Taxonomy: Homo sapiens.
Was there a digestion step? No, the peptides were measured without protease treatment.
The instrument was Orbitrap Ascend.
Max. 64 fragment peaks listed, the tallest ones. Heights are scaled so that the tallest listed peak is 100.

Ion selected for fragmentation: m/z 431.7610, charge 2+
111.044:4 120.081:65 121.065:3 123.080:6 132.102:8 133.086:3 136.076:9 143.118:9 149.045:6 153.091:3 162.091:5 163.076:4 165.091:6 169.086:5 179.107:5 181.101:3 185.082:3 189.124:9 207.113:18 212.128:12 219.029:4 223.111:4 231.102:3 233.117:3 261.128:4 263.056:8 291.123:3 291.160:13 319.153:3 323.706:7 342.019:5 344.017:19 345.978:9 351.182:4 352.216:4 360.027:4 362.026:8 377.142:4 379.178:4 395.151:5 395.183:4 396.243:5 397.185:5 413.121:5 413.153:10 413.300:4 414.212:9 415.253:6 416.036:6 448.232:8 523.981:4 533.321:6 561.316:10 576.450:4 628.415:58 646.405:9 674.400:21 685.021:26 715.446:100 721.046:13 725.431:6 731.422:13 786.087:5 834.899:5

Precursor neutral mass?
Evaluating 2 × (m/z − 1.00728) gives 861.507 Da.

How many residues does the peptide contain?
It contains 8 residues.

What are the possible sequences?
#1 FSGRILGL [99%]

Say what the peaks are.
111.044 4 none
120.081 65 immonium F
121.065 3 none
123.080 6 none
132.102 8 y_1
133.086 3 none
136.076 9 none
143.118 9 none
149.045 6 none
153.091 3 none
162.091 5 none
163.076 4 none
165.091 6 none
169.086 5 none
179.107 5 none
181.101 3 none
185.082 3 none
189.124 9 y_2
207.113 18 a_2
212.128 12 none
219.029 4 none
223.111 4 none
231.102 3 none
233.117 3 none
261.128 4 none
263.056 8 none
291.123 3 none
291.160 13 none
319.153 3 none
323.706 7 none
342.019 5 none
344.017 19 none
345.978 9 none
351.182 4 none
352.216 4 none
360.027 4 none
362.026 8 none
377.142 4 none
379.178 4 none
395.151 5 none
395.183 4 none
396.243 5 none
397.185 5 none
413.121 5 none
413.153 10 none
413.300 4 none
414.212 9 none
415.253 6 none
416.036 6 none
448.232 8 b_4
523.981 4 none
533.321 6 a_5
561.316 10 b_5
576.450 4 none
628.415 58 y_6
646.405 9 a_6
674.400 21 b_6
685.021 26 none
715.446 100 y_7
721.046 13 none
725.431 6 none
731.422 13 b_7
786.087 5 none
834.899 5 none

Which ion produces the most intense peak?
m/z: 715.446 | Ion: y_7 | Description: the last 7 residues (SGRILGL), charge 1+

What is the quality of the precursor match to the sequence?
The deviation from the calculated m/z of 431.7609 is +0.2 ppm.

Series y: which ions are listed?
y1, y2, y6 and y7.